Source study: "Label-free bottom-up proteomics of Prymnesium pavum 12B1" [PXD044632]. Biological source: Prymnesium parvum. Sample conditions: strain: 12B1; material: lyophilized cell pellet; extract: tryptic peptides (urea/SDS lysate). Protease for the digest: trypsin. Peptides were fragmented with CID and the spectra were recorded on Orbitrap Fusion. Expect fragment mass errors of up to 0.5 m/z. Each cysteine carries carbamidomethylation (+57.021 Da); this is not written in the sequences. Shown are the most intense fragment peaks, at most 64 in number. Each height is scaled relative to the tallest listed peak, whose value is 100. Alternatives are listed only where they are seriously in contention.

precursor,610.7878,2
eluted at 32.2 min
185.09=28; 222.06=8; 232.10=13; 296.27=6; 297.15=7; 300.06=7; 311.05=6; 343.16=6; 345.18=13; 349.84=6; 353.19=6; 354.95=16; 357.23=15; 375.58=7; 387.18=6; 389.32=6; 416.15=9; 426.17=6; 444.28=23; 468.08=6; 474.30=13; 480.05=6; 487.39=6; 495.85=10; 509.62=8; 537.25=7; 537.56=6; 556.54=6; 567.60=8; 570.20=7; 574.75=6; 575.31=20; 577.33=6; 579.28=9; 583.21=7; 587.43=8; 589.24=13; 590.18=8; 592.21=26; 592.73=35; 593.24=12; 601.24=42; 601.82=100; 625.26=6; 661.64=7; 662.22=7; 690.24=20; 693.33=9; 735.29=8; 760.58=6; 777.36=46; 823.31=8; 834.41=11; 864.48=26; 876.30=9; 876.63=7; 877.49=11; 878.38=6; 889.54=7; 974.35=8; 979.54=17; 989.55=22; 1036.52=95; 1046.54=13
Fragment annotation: 185.09 -> b(2); 345.18 -> y(3); 357.23 -> b(4); 389.32 -> y(7)++; 416.15 -> a(5); 426.17 -> b(5)-H2O; 444.28 -> b(5); 474.30 -> y(4); 575.31 -> y(11)++; 589.24 -> y(5); 601.82 -> precursor-H2O++; 690.24 -> y(6); 777.36 -> y(7); 864.48 -> y(8); 876.30 -> b(9); 979.54 -> y(9); 1036.52 -> y(10); 1046.54 -> b(11)
Candidate: AIGDSSTDEAVR
Estimated probability: 99%
Molecular formula: C48H81N15O22
Precursor error: -5.7 ppm
Intensity explained: 52%
Cleavages seen: 10 of 11
Protein: Cytochrome b561 domain-containing protein (AB1Y20_022502, A0AB34JJ12)
Taxon: Prymnesium parvum
Precursor neutral mass: 1219.561 Da
Order not fixed by the main ion series: A10-V11